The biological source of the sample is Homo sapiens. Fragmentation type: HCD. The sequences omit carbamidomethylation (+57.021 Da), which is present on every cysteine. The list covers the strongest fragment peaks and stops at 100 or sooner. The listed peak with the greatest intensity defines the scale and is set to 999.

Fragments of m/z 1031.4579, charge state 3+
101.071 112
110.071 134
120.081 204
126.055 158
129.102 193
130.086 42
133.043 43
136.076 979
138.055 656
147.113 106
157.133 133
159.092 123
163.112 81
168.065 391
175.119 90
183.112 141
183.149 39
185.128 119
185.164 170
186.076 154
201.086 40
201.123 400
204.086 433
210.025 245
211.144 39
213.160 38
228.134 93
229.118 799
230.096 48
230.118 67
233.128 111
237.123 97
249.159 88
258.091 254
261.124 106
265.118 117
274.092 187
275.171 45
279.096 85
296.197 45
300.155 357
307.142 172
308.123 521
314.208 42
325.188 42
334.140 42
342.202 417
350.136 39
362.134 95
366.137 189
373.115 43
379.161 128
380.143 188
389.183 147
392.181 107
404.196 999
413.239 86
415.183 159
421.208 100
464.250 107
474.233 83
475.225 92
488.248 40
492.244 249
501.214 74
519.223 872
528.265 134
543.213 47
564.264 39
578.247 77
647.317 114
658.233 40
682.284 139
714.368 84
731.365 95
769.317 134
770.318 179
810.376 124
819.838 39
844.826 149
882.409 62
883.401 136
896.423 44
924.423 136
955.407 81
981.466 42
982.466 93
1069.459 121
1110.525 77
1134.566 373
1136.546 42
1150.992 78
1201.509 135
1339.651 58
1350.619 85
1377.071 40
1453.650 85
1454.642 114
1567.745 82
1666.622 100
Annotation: 147.11 is y1 +K | 307.14 is y2 +C | 404.20 is y3 +P | 519.22 is y4 +D | 647.32 is y5 +K | 810.38 is y6 +Y | 924.42 is y7 +N | 1134.57 is y9 +PL | 955.41 is y16^2+ | 1069.46 is y18^2+ +DL | 1150.99 is y19^2+ +Y | 1201.51 is y20^2+ +T | 229.12 is b2 +LD | 342.20 is b3 +L | 413.24 is b4 +A | 528.27 is b5 +D | 129.10 is y1-18 | 130.09 is y1-17 | 501.21 is y4-18 | 201.12 is a2 | 314.21 is a3 | 300.16 is int DLA | 325.19 is int PLN | 350.14 is int ADY | 362.13 is int DYT-18 | 373.12 is int DPC | 380.14 is int DYT | 392.18 is int YDL | 415.18 is int DLAD | 488.25 is int PLNY | 731.37 is int PLNYKD | 133.04 is imm(C(cam)) | 136.08 is imm(Y)
Possible sequences:
- LDLADYTYDLAEEDDSEPLNYKDPCK, high, 99%
Mods: only the fixed ones; Chemical formula: C134H198N30O52S; Precursor error: +0.9 ppm; Explained intensity: 48%; Cleavages seen: 16 of 25